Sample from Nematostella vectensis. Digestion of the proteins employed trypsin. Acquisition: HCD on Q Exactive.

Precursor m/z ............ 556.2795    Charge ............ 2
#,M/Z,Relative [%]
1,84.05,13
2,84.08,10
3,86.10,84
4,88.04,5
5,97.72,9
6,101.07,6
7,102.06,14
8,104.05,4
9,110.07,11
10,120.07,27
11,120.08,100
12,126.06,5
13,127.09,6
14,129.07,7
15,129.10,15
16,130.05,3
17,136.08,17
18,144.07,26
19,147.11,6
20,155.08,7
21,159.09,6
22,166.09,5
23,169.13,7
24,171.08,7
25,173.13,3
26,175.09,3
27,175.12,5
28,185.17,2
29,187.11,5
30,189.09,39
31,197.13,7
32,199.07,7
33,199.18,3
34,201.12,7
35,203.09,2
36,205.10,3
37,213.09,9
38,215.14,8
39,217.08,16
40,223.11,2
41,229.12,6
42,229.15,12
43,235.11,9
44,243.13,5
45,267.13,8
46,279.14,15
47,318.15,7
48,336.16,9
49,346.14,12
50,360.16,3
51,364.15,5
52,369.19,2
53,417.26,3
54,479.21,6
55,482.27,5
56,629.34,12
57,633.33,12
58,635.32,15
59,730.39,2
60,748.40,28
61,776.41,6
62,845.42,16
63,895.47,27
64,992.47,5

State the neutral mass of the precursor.
Multiplying (m/z − 1.00728) by 2 gives a neutral mass of 1110.544 Da.

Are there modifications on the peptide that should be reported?
No reportable modification.

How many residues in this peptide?
Number of residues: 9.

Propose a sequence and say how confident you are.
DTFLRPDFT
Match probability: 99%

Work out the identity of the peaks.
ion	m/z
y1	120.07
y2	267.13
y4	479.21
y5	635.32
y6	748.40
y7	895.47
b2	217.08
b3	364.15
b5	633.33
b6	730.39
b7	845.42
y1-H2O	102.06
b2-H2O	199.07
b3-H2O	346.14
a1	88.04
a2	189.09
a3	336.16
internal-PD	213.09
internal-PDF	360.16
internal-RPD	369.19
internal-FLR	417.26
internal-LRPD	482.27
imm(L/I)	86.10
imm(F)	120.08

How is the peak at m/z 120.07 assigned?
That peak, m/z 120.07, is y1: the last residue (T), charge 1+.

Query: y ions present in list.
y1, y2, y4, y5, y6 and y7.

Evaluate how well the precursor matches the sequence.
Taking 556.2746 as the calculated m/z, the error equals +8.9 ppm.